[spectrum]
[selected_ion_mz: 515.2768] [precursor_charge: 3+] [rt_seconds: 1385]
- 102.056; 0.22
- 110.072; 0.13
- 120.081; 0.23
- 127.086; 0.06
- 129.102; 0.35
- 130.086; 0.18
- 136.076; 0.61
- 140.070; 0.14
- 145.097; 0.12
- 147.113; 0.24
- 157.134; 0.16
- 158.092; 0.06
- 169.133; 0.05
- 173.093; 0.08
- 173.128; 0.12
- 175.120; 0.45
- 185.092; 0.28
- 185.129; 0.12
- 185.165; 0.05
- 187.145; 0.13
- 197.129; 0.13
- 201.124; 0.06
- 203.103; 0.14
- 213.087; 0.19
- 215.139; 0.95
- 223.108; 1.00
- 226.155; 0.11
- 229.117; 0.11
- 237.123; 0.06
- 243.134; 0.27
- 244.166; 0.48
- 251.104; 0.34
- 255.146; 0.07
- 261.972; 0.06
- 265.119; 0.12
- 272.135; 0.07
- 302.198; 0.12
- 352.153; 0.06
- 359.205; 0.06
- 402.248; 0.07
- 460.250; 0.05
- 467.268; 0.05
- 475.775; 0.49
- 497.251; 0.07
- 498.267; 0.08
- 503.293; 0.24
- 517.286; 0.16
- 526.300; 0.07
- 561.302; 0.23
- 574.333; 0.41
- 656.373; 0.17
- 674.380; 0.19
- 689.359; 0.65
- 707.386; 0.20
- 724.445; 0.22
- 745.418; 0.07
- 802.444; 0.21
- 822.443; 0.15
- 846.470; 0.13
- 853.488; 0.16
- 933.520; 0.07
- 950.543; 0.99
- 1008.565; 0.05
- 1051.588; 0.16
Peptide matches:
1. LESYTPENRPLPK - 99%
Formula: C69H110N18O22 | Bond coverage: 7 of 12 | Protein: phosphoserine transaminase (PTTT1_LOCUS269, A0A8J9WZU8) | Protein's organism: Phaeodactylum tricornutum | Order not fixed by the main ion series: L1-E2, S3-Y4, N8-L11
Assigned peaks: 147.11 = y1; 244.17 = y2; 724.45 = y6; 853.49 = y7; 950.54 = y8; 475.78 = y8++; 1051.59 = y9; 526.30 = y9++; 243.13 = b2; 129.10 = y1-H2O; 130.09 = y1-NH3; 226.16 = y2-H2O; 933.52 = y8-NH3; 215.14 = a2; 352.15 = internal SYT; 707.39 = internal PENRPL; 102.06 = immonium E; 136.08 = immonium Y

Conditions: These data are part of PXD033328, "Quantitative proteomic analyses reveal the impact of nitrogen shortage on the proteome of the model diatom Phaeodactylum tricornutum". The sample was obtained from Phaeodactylum tricornutum. 20 µg protein stacked in NuPAGE gel, in-gel trypsin digestion, tip-based strong cation exchange into 4 fractions, C18 desalting; nanoLC (Reprosil C18, 140 min gradient) on Q Exactive HF, data-dependent MS/MS. Conditions of this sample: strain: Pt1 CCMP2561; material: cells; time: 7 days. The digest was prepared with trypsin. Measured on Q Exactive HF (HCD).